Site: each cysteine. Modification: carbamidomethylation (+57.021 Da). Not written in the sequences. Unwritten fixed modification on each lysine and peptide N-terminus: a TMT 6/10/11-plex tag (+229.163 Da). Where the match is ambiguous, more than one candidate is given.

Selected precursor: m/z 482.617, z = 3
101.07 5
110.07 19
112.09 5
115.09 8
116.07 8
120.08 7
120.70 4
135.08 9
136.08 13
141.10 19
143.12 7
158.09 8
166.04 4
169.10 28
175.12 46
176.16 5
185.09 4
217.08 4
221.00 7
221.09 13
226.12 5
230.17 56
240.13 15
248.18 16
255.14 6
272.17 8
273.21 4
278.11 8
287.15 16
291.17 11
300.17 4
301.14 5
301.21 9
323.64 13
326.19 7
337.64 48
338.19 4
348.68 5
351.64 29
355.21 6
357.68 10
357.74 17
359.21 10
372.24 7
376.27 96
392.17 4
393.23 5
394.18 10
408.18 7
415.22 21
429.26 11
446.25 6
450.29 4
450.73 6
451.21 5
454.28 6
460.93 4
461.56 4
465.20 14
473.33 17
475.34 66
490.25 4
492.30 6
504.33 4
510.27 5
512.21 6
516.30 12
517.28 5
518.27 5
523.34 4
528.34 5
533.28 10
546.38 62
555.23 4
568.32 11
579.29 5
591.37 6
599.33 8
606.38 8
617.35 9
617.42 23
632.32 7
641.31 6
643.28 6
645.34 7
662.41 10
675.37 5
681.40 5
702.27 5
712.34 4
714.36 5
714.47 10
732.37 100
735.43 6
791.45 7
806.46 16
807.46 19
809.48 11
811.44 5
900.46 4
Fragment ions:
ion	m/z
y1 +K	376.27
y2 +V	475.34
y3 +A	546.38
y4 +A	617.42
y5 +P	714.47
y5++	357.74
b1 +A	301.21
b2 +A	372.24
b3 +G	429.26
b4 +S	516.30
b5 +T	617.35
b6 +D	732.37
b8 +PA	900.46
b5-H2O	599.33
b6-H2O	714.36
a1	273.21
int PAA	240.13
tag ion	230.17
What it could be:
* AAGSTDPAAVK	99%
Elemental formula: C57[13C]8H110N14[15N]2O20 | Monoisotopic mass: 1444.8291 Da | Protein: Branched-chain amino acid ABC transporter substrate-binding protein (DQK91_04950, A0A6P1ZNW6) | Taxon: Oceanidesulfovibrio marinus | Precursor neutral mass: 1444.829 Da

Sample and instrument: The sample originates from Oceanidesulfovibrio marinus. Conditions of this sample: run type: fraction series; strain: CS1; material: cells. The sample was digested using trypsin. Setup: Q Exactive Plus, HCD.